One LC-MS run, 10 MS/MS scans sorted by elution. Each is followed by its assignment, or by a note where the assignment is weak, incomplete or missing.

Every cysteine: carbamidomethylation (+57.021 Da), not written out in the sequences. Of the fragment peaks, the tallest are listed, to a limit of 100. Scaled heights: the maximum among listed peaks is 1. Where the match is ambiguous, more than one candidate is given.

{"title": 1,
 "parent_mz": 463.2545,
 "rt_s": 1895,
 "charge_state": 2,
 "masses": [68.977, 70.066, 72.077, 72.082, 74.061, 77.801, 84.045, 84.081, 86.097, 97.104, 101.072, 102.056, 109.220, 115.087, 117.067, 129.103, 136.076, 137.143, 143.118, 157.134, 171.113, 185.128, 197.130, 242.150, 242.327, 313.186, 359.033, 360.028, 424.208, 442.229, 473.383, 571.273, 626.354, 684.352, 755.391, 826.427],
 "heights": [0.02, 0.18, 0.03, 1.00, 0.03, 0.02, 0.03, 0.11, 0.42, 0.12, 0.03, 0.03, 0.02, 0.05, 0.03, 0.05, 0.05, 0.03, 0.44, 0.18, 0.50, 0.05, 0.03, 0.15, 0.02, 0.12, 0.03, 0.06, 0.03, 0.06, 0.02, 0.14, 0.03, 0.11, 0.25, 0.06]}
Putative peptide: VAALEEQR(+10) (secure)
Calculated mass: 924.4904 Da
What each peak is: 72.082 (immonium V), 171.113 (b2), 143.118 (a2), 86.097 (immonium L/I), 755.391 (y6), 242.150 (b3), 571.273 (y4), 313.186 (y2), 684.352 (y5), 442.229 (y3), 826.427 (y7), 185.128 (y1), 101.072 (immonium Q), 84.045 (immonium E-H2O), 102.056 (immonium E)

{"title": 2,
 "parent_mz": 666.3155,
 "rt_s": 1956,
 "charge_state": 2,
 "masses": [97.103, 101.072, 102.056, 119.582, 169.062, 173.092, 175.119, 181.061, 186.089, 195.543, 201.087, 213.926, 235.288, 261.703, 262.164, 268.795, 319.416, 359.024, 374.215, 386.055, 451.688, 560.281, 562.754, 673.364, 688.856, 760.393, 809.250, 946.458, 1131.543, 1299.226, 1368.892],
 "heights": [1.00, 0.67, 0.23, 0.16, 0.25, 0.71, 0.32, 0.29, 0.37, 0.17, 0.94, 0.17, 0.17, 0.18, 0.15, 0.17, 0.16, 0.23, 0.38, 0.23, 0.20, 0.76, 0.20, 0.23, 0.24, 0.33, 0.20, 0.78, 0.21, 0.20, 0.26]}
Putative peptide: AEGQGESLADQAR (secure)
Calculated mass: 1330.6113 Da
What each peak is: 201.087 (b2), 946.458 (y9), 560.281 (y5), 173.092 (a2), 101.072 (immonium Q), 374.215 (y3), 186.089 (int(GQ)), 760.393 (y7), 175.119 (y1), 102.056 (immonium E), 673.364 (y6), 1131.543 (y11)

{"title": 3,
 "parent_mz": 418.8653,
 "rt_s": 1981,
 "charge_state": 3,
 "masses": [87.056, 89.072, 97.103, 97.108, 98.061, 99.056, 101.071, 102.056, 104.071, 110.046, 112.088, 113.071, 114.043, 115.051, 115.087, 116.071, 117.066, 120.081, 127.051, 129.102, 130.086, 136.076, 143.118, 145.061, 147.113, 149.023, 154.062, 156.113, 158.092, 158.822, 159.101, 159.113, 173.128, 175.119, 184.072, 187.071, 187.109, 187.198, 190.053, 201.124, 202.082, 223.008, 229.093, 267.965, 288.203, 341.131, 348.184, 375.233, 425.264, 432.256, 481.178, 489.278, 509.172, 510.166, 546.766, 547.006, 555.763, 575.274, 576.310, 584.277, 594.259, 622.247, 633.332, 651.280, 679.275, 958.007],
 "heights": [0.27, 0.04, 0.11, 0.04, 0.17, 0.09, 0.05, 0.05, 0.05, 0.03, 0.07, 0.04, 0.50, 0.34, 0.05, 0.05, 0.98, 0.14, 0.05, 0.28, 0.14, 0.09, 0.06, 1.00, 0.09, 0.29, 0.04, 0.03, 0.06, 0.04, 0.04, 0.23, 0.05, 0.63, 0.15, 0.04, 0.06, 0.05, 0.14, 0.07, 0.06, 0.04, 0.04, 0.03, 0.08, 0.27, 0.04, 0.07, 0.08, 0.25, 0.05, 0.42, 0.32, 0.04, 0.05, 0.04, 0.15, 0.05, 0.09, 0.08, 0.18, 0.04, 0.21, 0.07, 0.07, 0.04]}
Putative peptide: none found

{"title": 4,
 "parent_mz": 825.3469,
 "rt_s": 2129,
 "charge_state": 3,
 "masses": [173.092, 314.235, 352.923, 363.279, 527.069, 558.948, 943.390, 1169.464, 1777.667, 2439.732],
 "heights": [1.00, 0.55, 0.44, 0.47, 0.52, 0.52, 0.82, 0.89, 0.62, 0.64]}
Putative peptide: TAEEELSSGGEQSPENEDDNNSK(+8) (uncertain)
What each peak is: 173.092 (b2), 1169.464 (y10), 943.390 (y8)

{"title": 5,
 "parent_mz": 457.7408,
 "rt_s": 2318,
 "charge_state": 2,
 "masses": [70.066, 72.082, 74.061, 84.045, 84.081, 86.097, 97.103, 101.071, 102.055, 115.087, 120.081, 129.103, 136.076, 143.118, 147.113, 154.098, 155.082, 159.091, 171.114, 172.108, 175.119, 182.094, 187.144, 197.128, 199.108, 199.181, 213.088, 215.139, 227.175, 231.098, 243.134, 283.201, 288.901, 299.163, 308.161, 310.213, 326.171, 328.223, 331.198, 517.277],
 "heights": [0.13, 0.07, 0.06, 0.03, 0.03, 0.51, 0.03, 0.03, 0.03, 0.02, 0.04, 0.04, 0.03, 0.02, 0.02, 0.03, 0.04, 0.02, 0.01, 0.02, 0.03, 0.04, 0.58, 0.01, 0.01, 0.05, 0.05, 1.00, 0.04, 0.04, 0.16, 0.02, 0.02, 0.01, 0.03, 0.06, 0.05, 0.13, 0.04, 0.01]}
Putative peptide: no reliable match

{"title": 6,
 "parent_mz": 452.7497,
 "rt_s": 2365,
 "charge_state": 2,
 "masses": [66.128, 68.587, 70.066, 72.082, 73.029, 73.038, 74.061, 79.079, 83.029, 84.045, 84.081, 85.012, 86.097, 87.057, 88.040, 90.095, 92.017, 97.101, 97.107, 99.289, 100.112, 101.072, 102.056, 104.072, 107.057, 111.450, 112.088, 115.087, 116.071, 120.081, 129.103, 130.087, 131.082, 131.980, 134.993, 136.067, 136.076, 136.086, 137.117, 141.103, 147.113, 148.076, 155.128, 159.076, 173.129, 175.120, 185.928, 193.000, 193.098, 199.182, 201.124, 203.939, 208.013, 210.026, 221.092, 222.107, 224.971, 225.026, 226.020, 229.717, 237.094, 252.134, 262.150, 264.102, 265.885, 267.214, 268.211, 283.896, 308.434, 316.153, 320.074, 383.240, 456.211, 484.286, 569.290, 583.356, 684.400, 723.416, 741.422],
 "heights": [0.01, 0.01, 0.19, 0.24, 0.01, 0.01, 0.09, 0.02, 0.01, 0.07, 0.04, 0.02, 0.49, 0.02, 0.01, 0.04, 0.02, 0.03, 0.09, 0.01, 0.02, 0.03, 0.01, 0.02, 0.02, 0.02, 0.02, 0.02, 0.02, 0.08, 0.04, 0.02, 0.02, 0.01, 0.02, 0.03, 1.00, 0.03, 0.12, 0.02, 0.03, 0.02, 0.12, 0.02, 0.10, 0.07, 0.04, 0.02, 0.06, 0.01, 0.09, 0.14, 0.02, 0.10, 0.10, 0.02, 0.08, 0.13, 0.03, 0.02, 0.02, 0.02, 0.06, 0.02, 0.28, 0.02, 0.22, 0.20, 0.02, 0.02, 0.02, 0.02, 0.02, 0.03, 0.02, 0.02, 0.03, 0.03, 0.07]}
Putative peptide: YGTVTDLK(+8) (secure)
Calculated mass: 903.4793 Da
What each peak is: 136.076 (immonium Y), 86.097 (immonium L/I), 72.082 (immonium V), 268.211 (y2), 137.117 (y1-H2O), 155.128 (y1), 173.129 (int(TV-CO)), 221.092 (b2), 74.061 (immonium T), 201.124 (int(TV)), 741.422 (y7), 193.098 (a2), 723.416 (y7-H2O), 684.400 (y6), 484.286 (y4), 159.076 (int(GT)), 383.240 (y3), 583.356 (y5), 316.153 (int(VTD)), 131.082 (int(GT-CO)), 88.040 (immonium D)

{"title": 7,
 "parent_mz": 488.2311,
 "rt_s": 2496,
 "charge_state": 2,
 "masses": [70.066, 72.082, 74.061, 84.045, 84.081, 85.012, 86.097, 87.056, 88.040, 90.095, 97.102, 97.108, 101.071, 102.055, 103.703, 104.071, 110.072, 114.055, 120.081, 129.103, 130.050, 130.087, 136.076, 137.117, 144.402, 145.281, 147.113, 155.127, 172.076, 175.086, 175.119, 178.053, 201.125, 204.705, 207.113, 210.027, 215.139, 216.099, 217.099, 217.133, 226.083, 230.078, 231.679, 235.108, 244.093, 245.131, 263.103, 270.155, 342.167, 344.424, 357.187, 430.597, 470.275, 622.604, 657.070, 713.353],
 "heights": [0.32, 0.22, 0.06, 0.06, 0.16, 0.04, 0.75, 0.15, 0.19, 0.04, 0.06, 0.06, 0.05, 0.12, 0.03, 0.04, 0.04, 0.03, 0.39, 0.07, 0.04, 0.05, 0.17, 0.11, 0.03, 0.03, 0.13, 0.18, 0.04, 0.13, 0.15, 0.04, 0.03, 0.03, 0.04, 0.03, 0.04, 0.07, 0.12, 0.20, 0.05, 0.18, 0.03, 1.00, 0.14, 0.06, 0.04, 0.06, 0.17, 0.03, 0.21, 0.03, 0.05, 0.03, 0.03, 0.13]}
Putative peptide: DFNELSDK(+8) (favoured)
What each peak is: 235.108 (a2), 86.097 (immonium L/I), 120.081 (immonium F), 357.187 (y3), 88.040 (a1), 155.127 (y1), 87.056 (immonium N), 244.093 (int(NE)), 713.353 (y6), 102.055 (immonium E), 137.117 (y1-H2O), 216.099 (int(NE-CO)), 84.045 (immonium E-H2O), 270.155 (y2), 470.275 (y4), 226.083 (int(NE-H2O)), 263.103 (b2), 201.125 (int(LS))

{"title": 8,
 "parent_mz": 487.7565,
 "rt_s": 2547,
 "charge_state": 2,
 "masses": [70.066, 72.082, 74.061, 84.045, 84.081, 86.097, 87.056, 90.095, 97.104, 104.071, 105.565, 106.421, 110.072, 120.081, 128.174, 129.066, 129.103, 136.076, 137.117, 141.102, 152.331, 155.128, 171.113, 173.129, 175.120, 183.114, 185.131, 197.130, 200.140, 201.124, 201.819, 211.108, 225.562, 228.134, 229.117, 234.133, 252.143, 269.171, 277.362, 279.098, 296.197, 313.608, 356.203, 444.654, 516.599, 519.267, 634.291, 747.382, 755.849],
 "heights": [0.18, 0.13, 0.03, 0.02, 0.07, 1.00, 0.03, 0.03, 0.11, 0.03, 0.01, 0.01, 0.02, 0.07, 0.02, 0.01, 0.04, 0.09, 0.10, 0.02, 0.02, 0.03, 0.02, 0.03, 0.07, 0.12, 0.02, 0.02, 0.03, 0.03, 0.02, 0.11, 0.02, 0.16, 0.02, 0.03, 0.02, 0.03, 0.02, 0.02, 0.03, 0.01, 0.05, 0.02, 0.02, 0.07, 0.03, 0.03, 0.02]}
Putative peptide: LNLDYSNK(+8) (secure)
Calculated mass: 973.4960 Da
What each peak is: 86.097 (immonium L/I), 228.134 (b2), 211.108 (b2-NH3), 137.117 (y1-H2O), 136.076 (immonium Y), 519.267 (y4), 356.203 (y3), 747.382 (y6), 155.128 (y1), 269.171 (y2), 200.140 (a2), 201.124 (int(LD-CO)), 634.291 (y5), 87.056 (immonium N), 252.143 (y2-NH3), 229.117 (int(LD)), 279.098 (int(DY))

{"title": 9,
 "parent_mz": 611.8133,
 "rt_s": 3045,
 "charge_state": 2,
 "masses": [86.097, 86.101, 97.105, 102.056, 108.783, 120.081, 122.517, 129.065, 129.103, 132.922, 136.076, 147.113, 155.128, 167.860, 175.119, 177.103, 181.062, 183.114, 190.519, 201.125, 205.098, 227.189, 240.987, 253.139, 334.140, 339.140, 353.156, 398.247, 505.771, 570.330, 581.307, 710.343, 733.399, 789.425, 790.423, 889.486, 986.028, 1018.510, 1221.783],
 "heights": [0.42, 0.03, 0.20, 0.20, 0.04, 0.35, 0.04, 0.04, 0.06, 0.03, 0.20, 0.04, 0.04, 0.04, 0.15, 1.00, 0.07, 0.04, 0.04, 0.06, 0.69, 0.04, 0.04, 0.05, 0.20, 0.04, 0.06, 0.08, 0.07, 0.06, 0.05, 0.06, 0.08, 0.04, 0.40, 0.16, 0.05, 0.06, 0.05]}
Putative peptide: GFEVGYTASGVK(+8) (secure)
Calculated mass: 1221.6121 Da
What each peak is: 177.103 (a2), 205.098 (b2), 790.423 (y8), 120.081 (immonium F), 136.076 (immonium Y), 334.140 (b3), 102.056 (immonium E), 889.486 (y9), 733.399 (y7), 398.247 (y4), 570.330 (y6), 1018.510 (y10), 155.128 (y1)

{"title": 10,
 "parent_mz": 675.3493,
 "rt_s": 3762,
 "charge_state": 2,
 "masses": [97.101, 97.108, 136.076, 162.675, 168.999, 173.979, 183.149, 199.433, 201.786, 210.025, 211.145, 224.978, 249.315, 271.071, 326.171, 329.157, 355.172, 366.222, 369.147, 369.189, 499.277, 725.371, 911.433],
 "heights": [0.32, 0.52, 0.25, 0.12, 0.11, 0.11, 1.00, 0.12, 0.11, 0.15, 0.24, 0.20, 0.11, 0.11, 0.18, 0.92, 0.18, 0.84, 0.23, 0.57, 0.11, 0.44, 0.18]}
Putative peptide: LDPLGEPFDPNK(+8) (favoured)
What each peak is: 366.222 (y3), 725.371 (y6), 911.433 (y8), 326.171 (b3)

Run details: Proteolytic enzyme: trypsin. The instrument in this experiment was Q Exactive Plus; ions were fragmented by HCD.